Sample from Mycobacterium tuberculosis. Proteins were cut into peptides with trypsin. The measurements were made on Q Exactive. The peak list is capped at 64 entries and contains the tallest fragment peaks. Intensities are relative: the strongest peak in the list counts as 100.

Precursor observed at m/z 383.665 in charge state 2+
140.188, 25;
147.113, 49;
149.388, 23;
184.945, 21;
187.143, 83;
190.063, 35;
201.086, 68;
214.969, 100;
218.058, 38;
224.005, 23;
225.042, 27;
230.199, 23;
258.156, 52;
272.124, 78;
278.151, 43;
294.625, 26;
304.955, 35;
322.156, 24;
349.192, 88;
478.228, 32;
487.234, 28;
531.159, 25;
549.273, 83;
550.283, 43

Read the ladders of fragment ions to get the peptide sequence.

The precursor, m/z 383.665 with charge state 2+, has neutral mass 765.315 Da.

Stepping through the y ions from the C-terminus, beginning from water plus a proton (19.018):
y1 147.113: +128.095 = K
y2 278.151: +131.038 = M
y3 349.192: +71.041 = A
y4 478.228: +129.036 = E
y5 549.273: +71.045 = A
Final y -> MH+: 217.05 = a gap that fits C(+57.02) + G (order open)

What the steps support is [217.05]AEAMK; they leave the rest open.

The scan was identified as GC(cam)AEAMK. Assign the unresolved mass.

217.05 Da is GC(cam), whose residues add up to 217.052.
Total: 765.315 Da calculated, 765.315 Da from the precursor.

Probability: 99%
Peak identities: 147.113 y1, 190.063 a2, 218.058 b2, 272.124 int AEA, 278.151 y2, 349.192 y3, 478.228 y4, 549.273 y5